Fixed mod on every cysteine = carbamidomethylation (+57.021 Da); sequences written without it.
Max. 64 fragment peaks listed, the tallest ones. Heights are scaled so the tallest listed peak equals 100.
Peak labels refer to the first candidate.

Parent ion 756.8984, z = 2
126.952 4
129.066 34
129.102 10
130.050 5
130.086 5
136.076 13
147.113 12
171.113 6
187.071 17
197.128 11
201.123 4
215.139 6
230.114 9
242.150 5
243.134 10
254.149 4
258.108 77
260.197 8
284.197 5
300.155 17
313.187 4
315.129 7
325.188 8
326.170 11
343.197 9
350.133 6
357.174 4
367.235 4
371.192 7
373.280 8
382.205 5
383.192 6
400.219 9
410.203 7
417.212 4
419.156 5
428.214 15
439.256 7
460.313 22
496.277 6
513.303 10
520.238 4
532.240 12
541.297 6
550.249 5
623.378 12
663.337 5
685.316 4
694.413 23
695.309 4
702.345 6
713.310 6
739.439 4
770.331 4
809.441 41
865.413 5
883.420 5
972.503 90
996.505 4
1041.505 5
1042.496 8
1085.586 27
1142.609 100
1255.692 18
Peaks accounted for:
147.113: y1+
260.197: y2+
373.280: y3+
460.313: y4+
623.378: y5+
694.413: y6+
809.441: y7+
972.503: y8+
1085.586: y9+
1142.609: y10+
1255.692: y11+
129.066: b2+
258.108: b3+
371.192: b4+
428.214: b5+
541.297: b6+
129.102: y1-H2O+
130.086: y1-NH3+
410.203: b5-H2O+
230.114: a3+
343.197: a4+
400.219: a5+
513.303: a6+
171.113: internal-LG
187.071: internal-GE
201.123: internal-SL
215.139: internal-EL-CO
243.134: internal-EL
284.197: internal-LGL
300.155: internal-GEL
350.133: internal-YDA
357.174: internal-GELG
136.076: Imm-Y
Top hit: AGELGLYDAYSLIK [0.99]
Formula: C70H109N15O22 | Theoretical neutral mass: 1511.7872 Da | Error: -3.2 ppm | Intensity explained: 78% | Cleavages seen: 12 of 13 | Source protein: Tetratricopeptide repeat protein (PBR_1362, D8DUN9) | Residues: 639-652 | Organism: Segatella baroniae | Observed mass: 1511.782 Da | Order not fixed by the main ion series: A1-G2

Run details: The sample originates from Segatella baroniae B14. Sample conditions: strain: B14; material: cells; medium: M2-B. The digest was prepared with trypsin. Fragment spectra were generated by HCD and measured on Q Exactive HF.